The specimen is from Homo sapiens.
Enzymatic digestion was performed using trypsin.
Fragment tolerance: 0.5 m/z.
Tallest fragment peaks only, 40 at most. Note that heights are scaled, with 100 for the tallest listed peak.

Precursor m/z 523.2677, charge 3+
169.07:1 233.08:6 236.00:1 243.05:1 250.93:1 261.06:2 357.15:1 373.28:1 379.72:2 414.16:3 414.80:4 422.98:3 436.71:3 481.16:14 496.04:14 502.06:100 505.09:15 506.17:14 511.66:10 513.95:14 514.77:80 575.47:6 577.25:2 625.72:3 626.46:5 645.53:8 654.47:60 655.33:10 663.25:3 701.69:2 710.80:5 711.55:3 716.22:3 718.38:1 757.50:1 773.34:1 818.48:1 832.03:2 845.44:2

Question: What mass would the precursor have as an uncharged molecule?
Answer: 1566.781 Da, found by subtracting 1.00728 from the m/z and multiplying the difference by 3.

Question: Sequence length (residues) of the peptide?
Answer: Peptide length = 14 residues.

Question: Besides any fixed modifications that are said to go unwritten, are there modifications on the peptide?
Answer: Yes. Modification list: oxidation on M1.

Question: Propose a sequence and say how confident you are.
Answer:
  M(+15.99)LGTSSKESEELLK (high)

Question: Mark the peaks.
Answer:
233.08 → a2
436.71 → y12³⁺
502.06 → y4
575.47 → y10²⁺
625.72 → y11²⁺
654.47 → y12²⁺
710.80 → y13²⁺

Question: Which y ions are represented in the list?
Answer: y4, y10, y11, y12 and y13.

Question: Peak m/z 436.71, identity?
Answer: Identity of m/z 436.71: y12³⁺ - the last 12 residues (GTSSKESEELLK), charge 3+.

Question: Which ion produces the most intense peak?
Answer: The identity of the m/z 502.06 peak is y4: the last 4 residues (ELLK), charge 1+.

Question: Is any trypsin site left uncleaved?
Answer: The chain stayed uncut after K7, which makes 1.